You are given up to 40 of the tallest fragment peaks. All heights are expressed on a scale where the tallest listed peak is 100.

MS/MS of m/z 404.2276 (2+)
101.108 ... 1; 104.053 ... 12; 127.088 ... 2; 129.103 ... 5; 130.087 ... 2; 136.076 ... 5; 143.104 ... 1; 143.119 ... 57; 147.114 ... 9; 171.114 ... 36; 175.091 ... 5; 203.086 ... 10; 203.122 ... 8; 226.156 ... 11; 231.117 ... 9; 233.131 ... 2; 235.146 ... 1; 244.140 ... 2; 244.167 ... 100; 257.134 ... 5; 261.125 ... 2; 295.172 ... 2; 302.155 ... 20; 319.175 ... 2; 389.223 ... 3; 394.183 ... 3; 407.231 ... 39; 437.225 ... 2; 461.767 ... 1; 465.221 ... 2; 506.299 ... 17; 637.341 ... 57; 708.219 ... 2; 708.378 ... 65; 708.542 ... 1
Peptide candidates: {"VAMVYPK": "99%"}
Mods: none; Mass error: +5.7 ppm; Explained intensity: 96%; Measured neutral mass: 806.441 Da
Annotation: 101.108 imm K, 104.053 imm M, 129.103 y(1)-H2O, 130.087 y(1)-NH3, 136.076 imm Y, 143.119 a(2), 147.114 y(1), 171.114 b(2), 175.091 internal AM-CO, 203.086 internal AM, 203.122 internal MV-CO, 226.156 y(2)-H2O, 231.117 internal MV, 233.131 internal YP-CO, 244.167 y(2), 261.125 internal YP, 302.155 b(3), 319.175 y(5)²⁺, 389.223 y(3)-H2O, 394.183 internal MVY, 407.231 y(3), 465.221 internal AMVY, 506.299 y(4), 637.341 y(5), 708.378 y(6)

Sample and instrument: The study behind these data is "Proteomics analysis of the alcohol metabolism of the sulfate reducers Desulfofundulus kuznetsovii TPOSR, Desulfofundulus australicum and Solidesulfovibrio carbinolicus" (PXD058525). Conditions of this sample: material: cells; genotype: wild type; treatment: electron donor: ethanol; dose: 20 mM; medium: sulfate basal medium with cobalt and vitamin B12; time: mid-exponential phase. The digestion used trypsin. Data were collected with HCD fragmentation on Orbitrap Exploris 480.